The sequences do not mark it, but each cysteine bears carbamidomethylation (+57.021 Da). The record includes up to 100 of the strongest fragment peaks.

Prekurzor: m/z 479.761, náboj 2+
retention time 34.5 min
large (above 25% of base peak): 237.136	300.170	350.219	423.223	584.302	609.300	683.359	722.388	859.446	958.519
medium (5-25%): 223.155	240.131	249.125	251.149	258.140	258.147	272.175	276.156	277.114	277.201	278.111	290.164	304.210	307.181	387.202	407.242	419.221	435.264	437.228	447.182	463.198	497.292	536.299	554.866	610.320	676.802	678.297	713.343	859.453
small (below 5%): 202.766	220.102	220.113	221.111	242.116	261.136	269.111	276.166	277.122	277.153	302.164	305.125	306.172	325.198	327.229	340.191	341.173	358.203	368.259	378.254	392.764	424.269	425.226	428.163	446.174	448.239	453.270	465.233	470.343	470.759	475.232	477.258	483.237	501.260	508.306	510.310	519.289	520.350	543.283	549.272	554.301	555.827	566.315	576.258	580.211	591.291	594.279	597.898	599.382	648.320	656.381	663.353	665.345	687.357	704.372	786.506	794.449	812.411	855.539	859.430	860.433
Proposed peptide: VHLWFEK
Conf.: high
Runners-up: nothing close
Matched intensity: 62% | Bond coverage: 6 of 6 | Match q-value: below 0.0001 | Species: Caulobacter vibrioides | Order not fixed by the main ion series: none
Peak labels: 223.155 is int. HL-CO, 237.136 is b2, 251.149 is int. HL, 258.147 is y2-H2O, 272.175 is int. LW-CO, 276.156 is y2, 300.170 is int. LW, 350.219 is b3, 423.223 is y3, 437.228 is int. HLW, 463.198 is int. WFE, 470.759 is parent-H2O++, 508.306 is a4, 536.299 is b4, 584.302 is int. HLWF, 591.291 is y4-H2O, 609.300 is y4, 683.359 is b5, 704.372 is y5-H2O, 722.388 is y5, 812.411 is b6, 859.446 is y6, 958.519 is parent

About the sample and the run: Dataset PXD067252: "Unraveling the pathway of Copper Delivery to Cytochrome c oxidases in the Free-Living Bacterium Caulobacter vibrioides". Derived from Caulobacter vibrioides NA1000. Sample conditions: strain: NA1000; material: whole cells. The digesting enzyme was trypsin. Measured on timsTOF Pro.